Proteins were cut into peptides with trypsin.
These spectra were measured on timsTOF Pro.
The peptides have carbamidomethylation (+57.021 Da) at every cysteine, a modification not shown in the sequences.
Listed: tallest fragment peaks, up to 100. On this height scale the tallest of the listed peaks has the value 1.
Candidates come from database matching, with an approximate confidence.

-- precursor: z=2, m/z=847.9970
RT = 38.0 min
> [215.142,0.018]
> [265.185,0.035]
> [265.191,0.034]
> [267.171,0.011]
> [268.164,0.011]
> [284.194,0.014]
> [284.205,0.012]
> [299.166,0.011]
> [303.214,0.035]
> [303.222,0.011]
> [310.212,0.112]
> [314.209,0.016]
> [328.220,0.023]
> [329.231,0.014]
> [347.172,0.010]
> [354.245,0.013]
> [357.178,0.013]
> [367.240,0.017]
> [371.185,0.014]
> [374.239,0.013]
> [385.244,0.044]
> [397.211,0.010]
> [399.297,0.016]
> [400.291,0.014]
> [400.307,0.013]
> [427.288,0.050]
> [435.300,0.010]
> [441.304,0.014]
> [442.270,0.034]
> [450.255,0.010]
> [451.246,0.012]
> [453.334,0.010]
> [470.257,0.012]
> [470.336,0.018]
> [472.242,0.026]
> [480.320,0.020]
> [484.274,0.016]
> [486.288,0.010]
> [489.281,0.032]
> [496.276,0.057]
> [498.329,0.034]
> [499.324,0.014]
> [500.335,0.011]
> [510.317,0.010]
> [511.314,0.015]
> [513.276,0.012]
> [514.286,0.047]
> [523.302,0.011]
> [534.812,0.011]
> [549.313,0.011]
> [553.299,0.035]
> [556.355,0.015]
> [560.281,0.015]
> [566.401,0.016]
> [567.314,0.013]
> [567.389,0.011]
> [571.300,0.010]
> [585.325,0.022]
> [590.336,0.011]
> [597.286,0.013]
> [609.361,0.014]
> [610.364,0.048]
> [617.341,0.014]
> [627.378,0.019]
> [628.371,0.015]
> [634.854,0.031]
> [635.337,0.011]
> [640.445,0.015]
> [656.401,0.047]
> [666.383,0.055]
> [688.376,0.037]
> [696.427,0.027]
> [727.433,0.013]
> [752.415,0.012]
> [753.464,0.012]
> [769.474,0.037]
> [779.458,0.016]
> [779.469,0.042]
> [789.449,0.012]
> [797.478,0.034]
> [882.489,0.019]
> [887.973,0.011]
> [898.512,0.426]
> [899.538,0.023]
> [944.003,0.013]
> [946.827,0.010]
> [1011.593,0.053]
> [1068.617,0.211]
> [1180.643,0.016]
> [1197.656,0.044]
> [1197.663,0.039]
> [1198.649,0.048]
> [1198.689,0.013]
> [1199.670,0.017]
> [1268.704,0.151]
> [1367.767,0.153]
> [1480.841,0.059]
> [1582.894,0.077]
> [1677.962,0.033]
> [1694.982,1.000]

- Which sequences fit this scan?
  LTLVAEGLPLAQADRK
Certainty: confident

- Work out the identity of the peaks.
  215.142 b2+, 268.164 int(GLP), 303.214 y2+, 310.212 b3-H2O+, 314.209 int(TLV), 328.220 b3+, 357.178 int(VAEG), 385.244 int(TLVA), 397.211 int(EGLP), 399.297 a4+, 427.288 b4+, 470.336 a5+, 480.320 b5-H2O+, 489.281 y4+, 498.329 b5+, 534.812 y10++, 590.336 y11-H2O++, 609.361 b6-H2O+, 617.341 y5+, 627.378 b6+, 634.854 y12++, 666.383 b7-H2O+, 688.376 y6+, 779.469 b8-H2O+, 797.478 b8+, 898.512 y8+, 1011.593 y9+, 1068.617 y10+, 1180.643 y11-NH3+, 1197.656 y11+, 1198.649 y11+ iso1, 1268.704 y12+, 1367.767 y13+, 1480.841 y14+, 1694.982 parent+

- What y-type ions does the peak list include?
  y2, y4, y5, y6, y8, y9, y10, y11, y12, y13 and y14.

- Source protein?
  Glycine--tRNA ligase beta subunit (glyS, A0A0H3C804), residues 52 to 67.

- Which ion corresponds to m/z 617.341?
  That's y5+ at m/z 617.341, in other words the last 5 residues (QADRK), charge 1+.